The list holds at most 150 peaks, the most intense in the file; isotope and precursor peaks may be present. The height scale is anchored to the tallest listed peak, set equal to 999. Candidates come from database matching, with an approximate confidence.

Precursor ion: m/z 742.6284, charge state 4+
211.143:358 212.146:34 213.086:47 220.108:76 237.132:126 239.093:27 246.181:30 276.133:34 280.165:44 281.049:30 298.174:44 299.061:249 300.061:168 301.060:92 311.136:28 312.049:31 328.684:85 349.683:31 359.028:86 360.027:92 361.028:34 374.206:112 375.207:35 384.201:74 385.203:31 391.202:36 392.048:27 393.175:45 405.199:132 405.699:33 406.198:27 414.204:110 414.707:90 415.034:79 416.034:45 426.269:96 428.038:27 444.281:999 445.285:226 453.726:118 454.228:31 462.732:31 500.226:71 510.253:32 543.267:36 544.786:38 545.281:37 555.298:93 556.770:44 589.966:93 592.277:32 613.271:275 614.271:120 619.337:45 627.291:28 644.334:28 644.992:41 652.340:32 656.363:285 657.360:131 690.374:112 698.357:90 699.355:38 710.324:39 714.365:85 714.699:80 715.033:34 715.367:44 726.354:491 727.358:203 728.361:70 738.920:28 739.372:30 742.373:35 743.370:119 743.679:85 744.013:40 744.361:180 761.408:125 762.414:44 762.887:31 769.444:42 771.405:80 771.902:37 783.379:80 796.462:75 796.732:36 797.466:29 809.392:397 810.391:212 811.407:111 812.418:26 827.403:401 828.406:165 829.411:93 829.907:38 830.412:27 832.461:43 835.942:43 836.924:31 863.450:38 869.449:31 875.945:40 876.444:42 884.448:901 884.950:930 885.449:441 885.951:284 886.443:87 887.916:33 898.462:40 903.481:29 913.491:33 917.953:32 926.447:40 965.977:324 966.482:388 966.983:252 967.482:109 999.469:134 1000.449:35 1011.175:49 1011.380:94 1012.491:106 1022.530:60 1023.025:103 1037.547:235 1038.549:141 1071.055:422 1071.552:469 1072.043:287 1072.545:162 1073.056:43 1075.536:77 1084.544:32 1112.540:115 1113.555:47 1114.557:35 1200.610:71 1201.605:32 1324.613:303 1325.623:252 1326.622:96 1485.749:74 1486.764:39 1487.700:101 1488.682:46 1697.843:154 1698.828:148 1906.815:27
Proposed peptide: VHFDNLTPLYPEERLNMELPDPTVK (confidence 0.99)
Formula: C134H207N33O41S | Share of listed intensity explained: 67% | Bonds covered: 13 of 24 | Taxon: Caulobacter vibrioides | Stretches of unproven order: V1-H2, D4-N5, P11-E12, E13-E18, P20-D21, P22-T23, V24-K25
Ion assignments: 211.143 internal PL, 212.146 internal PL iso1, 213.086 internal PD, 237.132 b2, 246.181 y2, 280.165 internal PTV-H2O, 298.174 internal PTV, 328.684 y6²⁺, 374.206 internal PLY, 375.207 internal PLY iso1, 384.201 b3, 385.203 b3 iso1, 405.199 b7-H2O²⁺, 405.699 b7-H2O²⁺ iso1, 406.198 b7-H2O²⁺ iso2, 414.204 b7²⁺, 414.707 b7²⁺ iso1, 426.269 y4-H2O, 444.281 y4, 445.285 y4 iso1, 453.726 b8-H2O²⁺, 454.228 b8-H2O²⁺ iso1, 462.732 b8²⁺, 510.253 internal PDPTV, 589.966 y15³⁺, 613.271 b5, 614.271 b5 iso1, 644.334 y16³⁺, 656.363 y6, 657.360 y6 iso1, 698.357 y12-NH3²⁺, 714.365 y18³⁺, 714.699 y18³⁺ iso1, 715.033 y18³⁺ iso2, 715.367 y18³⁺ iso3, 726.354 b6, 727.358 b6 iso1, 728.361 b6 iso2, 739.372 internal PEERLN, 762.887 y13-NH3²⁺, 769.444 y7, 771.405 y13²⁺, 771.902 y13²⁺ iso1, 809.392 b7-H2O, 810.391 b7-H2O iso1, 827.403 b7, 828.406 b7 iso1, 829.411 b7 iso2, 830.412 b7 iso3, 875.945 y15-NH3²⁺, 876.444 y15-NH3²⁺ iso1, 884.448 y15²⁺, 884.950 y15²⁺ iso1, 885.449 y15²⁺ iso2, 885.951 y15²⁺ iso3, 965.977 y16²⁺, 966.482 y16²⁺ iso1, 966.983 y16²⁺ iso2, 967.482 y16²⁺ iso3, 1012.491 y9-NH3, 1022.530 y17²⁺, 1023.025 y17²⁺ iso1, 1037.547 b9, 1038.549 b9 iso1, 1071.055 y18²⁺, 1071.552 y18²⁺ iso1, 1200.610 b10, 1201.605 b10 iso1

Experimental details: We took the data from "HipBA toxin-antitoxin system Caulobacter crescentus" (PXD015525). Biological source: Caulobacter vibrioides NA1000. Conditions of this sample: strain: NA1000; material: cells; genotype: wild type; time: exponential phase; medium: PYE; extract: SCX fraction, IMAC phosphopeptide enrichment. The proteins underwent trypsin digestion. Instrument = Q Exactive; fragmentation = HCD.